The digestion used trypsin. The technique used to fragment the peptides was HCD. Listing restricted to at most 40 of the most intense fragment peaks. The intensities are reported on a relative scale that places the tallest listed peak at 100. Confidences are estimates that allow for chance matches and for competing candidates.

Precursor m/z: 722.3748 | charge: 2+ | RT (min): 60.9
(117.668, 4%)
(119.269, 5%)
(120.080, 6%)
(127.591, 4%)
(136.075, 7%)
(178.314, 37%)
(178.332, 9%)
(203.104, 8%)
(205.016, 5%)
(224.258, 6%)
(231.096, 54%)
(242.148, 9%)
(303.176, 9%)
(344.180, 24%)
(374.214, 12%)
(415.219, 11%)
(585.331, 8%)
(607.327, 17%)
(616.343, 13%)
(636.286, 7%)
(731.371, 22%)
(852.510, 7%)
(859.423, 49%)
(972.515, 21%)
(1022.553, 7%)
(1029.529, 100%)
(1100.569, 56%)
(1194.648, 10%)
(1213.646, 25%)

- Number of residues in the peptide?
  Length: 14 residues.

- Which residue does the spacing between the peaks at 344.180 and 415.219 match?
  The peaks are 71.039 apart, matching alanine (A) with residue mass 71.037.

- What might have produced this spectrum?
  TELAGLQDELAGAR
Match confidence: 99%

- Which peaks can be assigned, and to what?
  1029.53 y10 | 1100.57 y11 | 231.10 b2 | 859.42 y8 | 1213.65 y12 | 344.18 b3 | 731.37 y7 | 972.52 y9 | 607.33 y12++ | 616.34 y6 | 374.21 y4 | 415.22 b4 | 303.18 y3 | 242.15 int LQ | 585.33 b6 | 203.10 a2

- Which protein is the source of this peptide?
  RHTO0S07e04192g1_1 (RHTO0S_07e04192g, A0A061AYP7, Rhodotorula toruloides), residues 1867 to 1880 (not unique: other genes encoding it, 1).

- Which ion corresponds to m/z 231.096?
  Peak m/z 231.096 -> b2: the first 2 residues (TE), charge 1+.

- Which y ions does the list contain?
  y3, y4, y6, y7, y8, y9, y10, y11 and y12.

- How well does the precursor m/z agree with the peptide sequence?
  A theoretical m/z of 722.3755 puts the error at -1.0 ppm.